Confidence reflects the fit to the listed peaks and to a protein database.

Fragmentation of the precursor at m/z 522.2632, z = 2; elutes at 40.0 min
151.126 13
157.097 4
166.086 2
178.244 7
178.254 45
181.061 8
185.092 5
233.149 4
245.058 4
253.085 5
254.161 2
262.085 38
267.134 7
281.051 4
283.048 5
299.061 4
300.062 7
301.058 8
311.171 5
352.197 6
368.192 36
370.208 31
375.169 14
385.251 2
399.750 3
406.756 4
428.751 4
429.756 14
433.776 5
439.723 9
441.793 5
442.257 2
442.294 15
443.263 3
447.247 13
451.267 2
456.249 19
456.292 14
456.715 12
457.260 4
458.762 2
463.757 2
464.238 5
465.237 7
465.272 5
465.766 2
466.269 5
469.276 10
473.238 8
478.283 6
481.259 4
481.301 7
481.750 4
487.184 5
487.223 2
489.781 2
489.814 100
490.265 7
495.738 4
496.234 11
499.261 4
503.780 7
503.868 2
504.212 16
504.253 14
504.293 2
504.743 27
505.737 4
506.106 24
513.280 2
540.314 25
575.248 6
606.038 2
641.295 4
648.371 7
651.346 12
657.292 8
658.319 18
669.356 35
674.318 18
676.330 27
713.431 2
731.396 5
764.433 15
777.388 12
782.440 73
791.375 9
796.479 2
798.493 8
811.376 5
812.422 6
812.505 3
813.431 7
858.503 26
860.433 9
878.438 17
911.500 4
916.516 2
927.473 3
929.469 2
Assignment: NM(ox)LEAVHTI - 0.99
Modified residues: oxidation on M2
Elemental formula: C44H74N12O15S
Calculated mass: 1042.5117 Da
Mass error: +0.1 ppm
Cleavages seen: 8 of 8
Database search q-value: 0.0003
Species: Homo sapiens
Observed mass: 1042.512 Da
Fragment ions:
782.440 y7
262.085 b2
669.356 y6
370.208 y3
540.314 y5
674.318 b6
504.212 b4
764.433 y7-H2O
375.169 b3
651.346 y6-H2O
456.715 b8(2+)
469.276 y4
657.292 b6-NH3
465.237 y8(2+)
490.265 parent-CH4SO(2+)
575.248 b5
352.197 y3-H2O
487.184 b4-NH3
811.376 b7
311.171 b3-CH4SO
245.058 b2-NH3
233.149 y2
929.469 y8
451.267 y4-H2O

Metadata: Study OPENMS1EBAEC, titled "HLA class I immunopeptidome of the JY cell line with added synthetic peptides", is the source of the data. The sample was taken from Homo sapiens. The sample: strain: JY cell line. These peptides were analyzed without prior protease digestion. Fragmentation technique: CID.